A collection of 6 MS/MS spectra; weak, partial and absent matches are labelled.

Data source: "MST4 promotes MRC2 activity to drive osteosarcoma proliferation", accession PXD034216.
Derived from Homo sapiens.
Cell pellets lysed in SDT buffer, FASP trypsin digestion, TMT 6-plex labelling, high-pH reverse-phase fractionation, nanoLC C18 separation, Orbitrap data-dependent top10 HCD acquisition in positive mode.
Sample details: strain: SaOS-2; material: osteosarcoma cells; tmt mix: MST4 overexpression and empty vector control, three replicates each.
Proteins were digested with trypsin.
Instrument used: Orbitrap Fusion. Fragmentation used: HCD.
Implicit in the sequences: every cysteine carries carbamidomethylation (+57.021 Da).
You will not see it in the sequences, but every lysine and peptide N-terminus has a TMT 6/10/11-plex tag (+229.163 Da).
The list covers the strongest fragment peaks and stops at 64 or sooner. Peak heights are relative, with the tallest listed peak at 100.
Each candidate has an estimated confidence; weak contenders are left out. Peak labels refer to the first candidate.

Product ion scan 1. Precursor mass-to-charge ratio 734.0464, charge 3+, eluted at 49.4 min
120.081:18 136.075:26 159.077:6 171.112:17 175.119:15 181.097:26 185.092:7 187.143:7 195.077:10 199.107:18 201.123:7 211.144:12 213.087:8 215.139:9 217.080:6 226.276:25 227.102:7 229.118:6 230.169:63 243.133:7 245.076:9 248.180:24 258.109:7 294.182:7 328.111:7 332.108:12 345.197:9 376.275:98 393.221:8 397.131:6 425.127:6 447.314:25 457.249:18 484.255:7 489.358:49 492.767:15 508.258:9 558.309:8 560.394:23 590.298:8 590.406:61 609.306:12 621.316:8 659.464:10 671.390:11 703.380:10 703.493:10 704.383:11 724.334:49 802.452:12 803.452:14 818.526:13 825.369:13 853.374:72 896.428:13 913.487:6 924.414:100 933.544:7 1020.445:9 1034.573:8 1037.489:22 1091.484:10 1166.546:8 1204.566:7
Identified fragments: 136.075 -> immonium Y, 187.143 -> internal LT-CO, 201.123 -> internal DL-CO, 215.139 -> internal LT, 217.080 -> internal TD, 229.118 -> internal DL, 230.169 -> tag ion, 243.133 -> internal IE, 245.076 -> internal DE, 332.108 -> internal TDD, 345.197 -> b1, 376.275 -> y1, 489.358 -> y2, 508.258 -> b2, 590.406 -> y3, 609.306 -> b3, 703.493 -> y4, 724.334 -> b4, 853.374 -> b5, 924.414 -> b6, 933.544 -> y6, 1037.489 -> b7, 1166.546 -> b8
Proposed sequence: N(+0.98)YTDEAIETDDLTIK (0.99)
Source protein: Proteasome subunit alpha type-7 (PSMA7, O14818)

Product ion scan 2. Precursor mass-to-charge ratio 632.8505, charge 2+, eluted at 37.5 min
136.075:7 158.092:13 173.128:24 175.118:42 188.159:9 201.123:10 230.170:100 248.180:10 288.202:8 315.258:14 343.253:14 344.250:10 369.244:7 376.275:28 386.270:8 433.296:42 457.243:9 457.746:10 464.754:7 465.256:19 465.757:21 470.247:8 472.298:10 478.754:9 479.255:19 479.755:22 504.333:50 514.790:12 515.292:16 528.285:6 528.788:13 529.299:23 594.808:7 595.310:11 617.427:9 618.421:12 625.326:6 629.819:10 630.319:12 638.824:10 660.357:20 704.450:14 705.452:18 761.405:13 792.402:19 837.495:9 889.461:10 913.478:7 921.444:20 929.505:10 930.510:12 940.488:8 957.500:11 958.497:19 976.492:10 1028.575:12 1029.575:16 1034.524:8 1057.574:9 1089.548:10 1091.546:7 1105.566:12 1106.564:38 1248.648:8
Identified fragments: 158.092 -> y1-NH3, 175.118 -> y1, 230.170 -> tag ion, 288.202 -> y2, 315.258 -> a1, 343.253 -> b1, 472.298 -> b2, 660.357 -> b4, 761.405 -> b5, 792.402 -> y7, 889.461 -> b6, 921.444 -> y8, 976.492 -> b7
Proposed sequence: IEGMTQSLR with an M+1 precursor (0.99)
Source protein: Centromere protein F (CENPF, P49454)

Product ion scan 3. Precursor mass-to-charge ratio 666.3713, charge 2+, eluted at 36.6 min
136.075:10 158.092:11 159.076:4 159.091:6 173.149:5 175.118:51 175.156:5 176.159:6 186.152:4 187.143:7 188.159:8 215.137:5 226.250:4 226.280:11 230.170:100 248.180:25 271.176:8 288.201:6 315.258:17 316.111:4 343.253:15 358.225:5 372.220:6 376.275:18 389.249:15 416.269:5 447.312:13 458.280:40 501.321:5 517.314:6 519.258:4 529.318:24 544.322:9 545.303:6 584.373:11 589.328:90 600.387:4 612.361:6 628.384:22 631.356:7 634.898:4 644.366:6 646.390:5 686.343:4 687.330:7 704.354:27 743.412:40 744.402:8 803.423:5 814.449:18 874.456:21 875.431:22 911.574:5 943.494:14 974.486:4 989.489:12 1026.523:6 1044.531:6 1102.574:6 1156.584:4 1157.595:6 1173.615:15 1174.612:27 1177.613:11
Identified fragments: 158.092 -> y1-NH3, 175.118 -> y1, 187.143 -> internal TI-CO, 215.137 -> internal TI, 230.170 -> tag ion, 271.176 -> y2-NH3, 288.201 -> y2, 315.258 -> a1, 316.111 -> internal N(+0.98)AE, 343.253 -> b1, 372.220 -> y3-NH3, 389.249 -> y3, 458.280 -> b2, 501.321 -> a3, 529.318 -> b3, 589.328 -> y5, 600.387 -> a4, 628.384 -> b4, 686.343 -> y6-H2O, 687.330 -> y6-NH3, 704.354 -> y6, 743.412 -> b5, 803.423 -> y7, 814.449 -> b6, 874.456 -> y8, 943.494 -> b7, 989.489 -> y9, 1026.523 -> b8-H2O, 1044.531 -> b8
Proposed sequence: IDAVN(+0.98)AETIR (0.99)
Source protein: Mitochondrial-processing peptidase subunit beta (PMPCB, O75439)

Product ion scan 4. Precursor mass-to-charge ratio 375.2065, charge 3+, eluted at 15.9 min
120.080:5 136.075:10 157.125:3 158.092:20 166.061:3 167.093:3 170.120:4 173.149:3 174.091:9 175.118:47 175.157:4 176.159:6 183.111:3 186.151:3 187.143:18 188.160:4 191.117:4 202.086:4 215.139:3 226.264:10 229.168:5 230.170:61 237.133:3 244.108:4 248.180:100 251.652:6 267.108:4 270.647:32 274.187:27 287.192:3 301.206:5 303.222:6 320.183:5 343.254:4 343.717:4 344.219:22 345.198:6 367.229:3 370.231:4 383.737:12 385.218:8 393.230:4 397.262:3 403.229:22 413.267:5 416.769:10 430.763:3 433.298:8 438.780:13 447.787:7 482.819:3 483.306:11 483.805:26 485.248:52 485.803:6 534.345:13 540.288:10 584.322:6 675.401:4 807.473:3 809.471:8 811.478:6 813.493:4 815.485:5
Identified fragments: 158.092 -> y1-NH3, 175.118 -> y1, 230.170 -> tag ion, 270.647 -> y4++, 274.187 -> y2, 301.206 -> b1, 320.183 -> y5++, 370.231 -> b2, 385.218 -> y3-H2O, 403.229 -> y3, 540.288 -> y4, 584.322 -> b4
Proposed sequence: AS(-18.01)DVHEVR (0.75); ASD(-18.01)VHEVR (0.15)
Source protein: Pyruvate kinase PKM (PKM, P14618)

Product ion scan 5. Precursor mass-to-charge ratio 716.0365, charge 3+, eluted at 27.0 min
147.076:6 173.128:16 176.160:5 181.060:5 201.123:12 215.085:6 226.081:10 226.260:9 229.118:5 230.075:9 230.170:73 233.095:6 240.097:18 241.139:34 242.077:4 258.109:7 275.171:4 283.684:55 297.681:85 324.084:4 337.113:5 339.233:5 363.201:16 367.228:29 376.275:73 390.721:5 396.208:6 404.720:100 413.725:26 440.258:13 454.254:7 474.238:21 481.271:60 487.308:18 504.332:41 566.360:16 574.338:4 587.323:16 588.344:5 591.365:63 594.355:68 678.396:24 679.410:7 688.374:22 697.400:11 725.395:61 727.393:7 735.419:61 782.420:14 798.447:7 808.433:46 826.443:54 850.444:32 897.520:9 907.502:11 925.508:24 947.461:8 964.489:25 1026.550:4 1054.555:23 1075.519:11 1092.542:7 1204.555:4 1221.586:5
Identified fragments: 173.128 -> internal TV-CO, 201.123 -> internal TV, 215.085 -> internal MT-H2O, 229.118 -> internal VE, 230.075 -> internal NN(+0.98), 230.170 -> tag ion, 233.095 -> internal MT, 240.097 -> internal EQ-H2O, 241.139 -> b2++, 258.109 -> internal EQ, 297.681 -> b3++, 339.233 -> a1, 363.201 -> b4++, 367.228 -> b1, 376.275 -> y1, 404.720 -> b5-H2O++, 413.725 -> b5++, 454.254 -> b6-H2O++, 474.238 -> y7-NH3++, 481.271 -> b2, 487.308 -> y2-NH3, 504.332 -> y2, 566.360 -> a3, 574.338 -> y3-NH3, 591.365 -> y3, 594.355 -> b3, 678.396 -> y4, 697.400 -> a4, 725.395 -> b4, 735.419 -> y5, 798.447 -> a5, 808.433 -> b5-H2O, 826.443 -> b5, 850.444 -> y6, 897.520 -> a6, 907.502 -> b6-H2O, 925.508 -> b6, 947.461 -> y7-NH3, 964.489 -> y7, 1054.555 -> b7, 1075.519 -> y8-NH3, 1092.542 -> y8, 1204.555 -> y9-NH3, 1221.586 -> y9
Proposed sequence: HNLMTVEQNN(+0.98)GSSQK (0.99)
Source protein: Serine/threonine-protein kinase PRP4 homolog (PRP4K, Q13523)

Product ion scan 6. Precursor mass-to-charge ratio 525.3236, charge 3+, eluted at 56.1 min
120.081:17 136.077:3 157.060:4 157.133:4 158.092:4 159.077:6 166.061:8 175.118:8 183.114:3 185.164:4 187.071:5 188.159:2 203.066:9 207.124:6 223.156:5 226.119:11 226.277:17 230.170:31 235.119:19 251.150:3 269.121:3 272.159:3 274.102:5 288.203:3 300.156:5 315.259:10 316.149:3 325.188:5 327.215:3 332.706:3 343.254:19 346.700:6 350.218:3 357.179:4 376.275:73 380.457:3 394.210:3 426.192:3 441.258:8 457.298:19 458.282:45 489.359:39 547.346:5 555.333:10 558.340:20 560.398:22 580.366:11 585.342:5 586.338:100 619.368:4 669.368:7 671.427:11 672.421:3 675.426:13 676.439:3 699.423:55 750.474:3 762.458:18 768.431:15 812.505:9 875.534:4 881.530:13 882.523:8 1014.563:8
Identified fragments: 159.077 -> internal N(+0.98)A-CO, 187.071 -> internal N(+0.98)A, 203.066 -> internal SN(+0.98), 230.170 -> tag ion, 274.102 -> internal SN(+0.98)A, 300.156 -> internal N(+0.98)AL, 315.259 -> a1, 316.149 -> internal LSN(+0.98), 343.254 -> b1, 357.179 -> internal NEI, 376.275 -> y1, 457.298 -> b2, 489.359 -> y2, 558.340 -> a3, 560.398 -> y3, 586.338 -> b3, 671.427 -> a4, 675.426 -> y4, 699.423 -> b4, 762.458 -> y5, 812.505 -> b5, 875.534 -> y6, 881.530 -> b6-H2O, 882.523 -> b6-NH3, 1014.563 -> b7
Proposed sequence: INEILSN(+0.98)ALK (0.99)
Source protein: Heterogeneous nuclear ribonucleoprotein M (HNRNPM, P52272)